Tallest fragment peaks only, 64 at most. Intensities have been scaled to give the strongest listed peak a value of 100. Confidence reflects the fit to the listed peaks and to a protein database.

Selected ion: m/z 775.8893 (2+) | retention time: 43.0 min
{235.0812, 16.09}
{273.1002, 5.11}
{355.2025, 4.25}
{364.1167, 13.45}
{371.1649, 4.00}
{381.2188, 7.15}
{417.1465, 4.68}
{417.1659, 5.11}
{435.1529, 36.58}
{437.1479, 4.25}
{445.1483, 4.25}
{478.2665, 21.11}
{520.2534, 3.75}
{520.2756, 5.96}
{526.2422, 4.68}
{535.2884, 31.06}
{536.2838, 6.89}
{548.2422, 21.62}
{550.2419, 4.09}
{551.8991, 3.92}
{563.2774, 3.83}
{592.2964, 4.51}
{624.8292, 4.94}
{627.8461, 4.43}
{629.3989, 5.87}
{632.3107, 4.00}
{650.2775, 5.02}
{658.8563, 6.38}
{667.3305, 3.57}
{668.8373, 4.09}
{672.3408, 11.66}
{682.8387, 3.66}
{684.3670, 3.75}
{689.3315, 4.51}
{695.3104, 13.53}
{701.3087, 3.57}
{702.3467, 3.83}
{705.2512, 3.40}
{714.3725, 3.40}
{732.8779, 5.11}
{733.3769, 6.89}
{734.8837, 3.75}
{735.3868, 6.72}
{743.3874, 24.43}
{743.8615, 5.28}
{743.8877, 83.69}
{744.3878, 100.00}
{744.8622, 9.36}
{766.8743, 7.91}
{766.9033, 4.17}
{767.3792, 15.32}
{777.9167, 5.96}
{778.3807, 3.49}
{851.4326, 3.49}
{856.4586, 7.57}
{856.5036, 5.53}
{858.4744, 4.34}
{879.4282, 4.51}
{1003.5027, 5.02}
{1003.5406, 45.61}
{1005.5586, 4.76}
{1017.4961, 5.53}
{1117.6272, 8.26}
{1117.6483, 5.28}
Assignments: 381.2188 (y3 +SFK) | 478.2665 (y4 +P) | 535.2884 (y5 +G) | 672.3408 (y6 +H) | 743.3874 (y7 +A) | 856.4586 (y8 +L) | 1003.5406 (y9 +F) | 658.8563 (y12^2 +EAI) | 364.1167 (b3 +SM(ox)E) | 435.1529 (b4 +A) | 548.2422 (b5 +I) | 695.3104 (b6 +F) | 879.4282 (b8 +LA) | 417.1465 (b4-H2O) | 851.4326 (a8) | 743.8877 (precursor-CH4SO^2) | 766.8743 (precursor-H2O^2) | 767.3792 (precursor-NH3^2) | 744.3878 (precursor-CH4SO^2 iso1)
ID: SM(ox)EAIFLAHGPSFK, 0.99
PTMs: oxidation on M2 | Chemical formula: C71H107N17O20S | Theoretical neutral mass: 1549.7599 Da | Error: +2.7 ppm | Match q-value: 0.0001 | From protein: Ectonucleotide pyrophosphatase/phosphodiesterase family member 3 (ENPP3, P15396) | Protein positions: 490-503 | Precursor neutral mass: 1549.764 Da | Order not fixed by the main ion series: S1-M2, S12-K14

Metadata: The sample was obtained from Bos taurus. Experimental condition: material: feces; setting: rewilded free-ranging herd, forest and coastal foraging; extract: microbial cell protein, in-gel tryptic digest. Enzyme used for proteolysis: trypsin. What were the spectra measured on? timsTOF Pro.